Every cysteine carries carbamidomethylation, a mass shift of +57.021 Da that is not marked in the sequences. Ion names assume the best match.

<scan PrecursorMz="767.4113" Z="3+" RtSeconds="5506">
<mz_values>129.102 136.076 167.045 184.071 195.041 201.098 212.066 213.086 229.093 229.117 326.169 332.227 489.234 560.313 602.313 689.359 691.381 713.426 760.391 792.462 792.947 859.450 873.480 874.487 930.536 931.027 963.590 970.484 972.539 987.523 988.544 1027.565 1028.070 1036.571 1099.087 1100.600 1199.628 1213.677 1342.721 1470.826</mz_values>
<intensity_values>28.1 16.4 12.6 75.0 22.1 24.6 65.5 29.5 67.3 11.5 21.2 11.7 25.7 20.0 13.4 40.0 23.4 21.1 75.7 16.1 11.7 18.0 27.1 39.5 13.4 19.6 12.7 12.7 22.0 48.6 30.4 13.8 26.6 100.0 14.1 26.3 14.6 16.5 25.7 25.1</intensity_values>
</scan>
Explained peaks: 129.102 (y1-H2O), 136.076 (imm. Y), 201.098 (a2), 212.066 (b2-NH3), 213.086 (internal PD), 229.093 (b2), 229.117 (internal DL), 326.169 (internal PDL), 332.227 (y3), 489.234 (internal PDLY), 560.313 (y5), 602.313 (internal PDLYL), 689.359 (y6), 691.381 (y18(3+)), 760.391 (y7), 792.462 (y14(2+)), 873.480 (y8), 930.536 (y16(2+)), 970.484 (y9-NH3), 987.523 (y9), 1027.565 (y18-H2O(2+)), 1028.070 (y18-NH3(2+)), 1036.571 (y18(2+)), 1100.600 (y10), 1213.677 (y11), 1342.721 (y12), 1470.826 (y13)
Assignment: NNPDLYLKELLNLAENNKGK [0.99]
Elemental formula: C101H166N28O33 | Mass error: -2.2 ppm | Taxon: Homo sapiens | Residues the ladder does not order: P3-D4, L5-Y6, K18-K20

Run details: The sample was prepared from Homo sapiens. Protease: trypsin. How were the ions fragmented? By HCD.